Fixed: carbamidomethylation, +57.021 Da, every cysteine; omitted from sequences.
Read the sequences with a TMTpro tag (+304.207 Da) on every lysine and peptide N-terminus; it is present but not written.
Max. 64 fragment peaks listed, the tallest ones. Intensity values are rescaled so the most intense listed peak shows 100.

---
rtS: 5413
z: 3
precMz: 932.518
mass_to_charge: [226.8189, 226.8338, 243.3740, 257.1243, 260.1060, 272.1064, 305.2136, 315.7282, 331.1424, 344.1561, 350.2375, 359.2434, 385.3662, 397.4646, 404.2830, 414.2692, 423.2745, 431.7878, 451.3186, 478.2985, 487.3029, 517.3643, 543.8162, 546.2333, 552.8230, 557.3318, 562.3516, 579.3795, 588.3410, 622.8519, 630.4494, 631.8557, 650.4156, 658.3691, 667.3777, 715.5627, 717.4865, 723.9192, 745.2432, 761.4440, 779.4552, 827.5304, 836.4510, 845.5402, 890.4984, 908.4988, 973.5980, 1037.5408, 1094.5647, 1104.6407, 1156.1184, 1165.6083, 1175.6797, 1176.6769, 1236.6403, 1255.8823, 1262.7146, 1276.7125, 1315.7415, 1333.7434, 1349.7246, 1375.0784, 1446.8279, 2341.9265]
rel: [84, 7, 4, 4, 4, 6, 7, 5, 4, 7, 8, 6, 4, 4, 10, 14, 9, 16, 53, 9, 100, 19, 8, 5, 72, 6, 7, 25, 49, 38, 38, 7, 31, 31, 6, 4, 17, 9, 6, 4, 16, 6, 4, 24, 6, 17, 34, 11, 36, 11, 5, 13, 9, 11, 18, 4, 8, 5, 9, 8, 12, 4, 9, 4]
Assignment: VILSQQMASAIIAAGQ[Deamidated]EEAQK
Probability: 99%
Also possible: n/a
Modifications: deamidation on Q16; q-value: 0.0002; Measured neutral mass: 2794.532 Da; Order not shown by the fragments: none
Identified fragments:
451.3186  y1
579.3795  y2
650.4156  y3
779.4552  y4
908.4988  y5
1037.5408  y6
1094.5647  y7
1165.6083  y8
1236.6403  y9
1349.7246  y10
404.2830  b1
517.3643  b2
630.4494  b3
717.4865  b4
845.5402  b5
973.5980  b6
1104.6407  b7
1175.6797  b8
1262.7146  b9
1333.7434  b10
1446.8279  b11
562.3516  y2-NH3
761.4440  y4-H2O
890.4984  y5-H2O
827.5304  b5-H2O
1315.7415  b10-H2O
257.1243  internal-QQ
260.1060  internal-QM
331.1424  internal-QMA
344.1561  internal-SQQ
305.2136  cleaved tag
1176.6769  b8 isotope

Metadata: Enzyme: trypsin. The mass spectrometer was Orbitrap Fusion Lumos.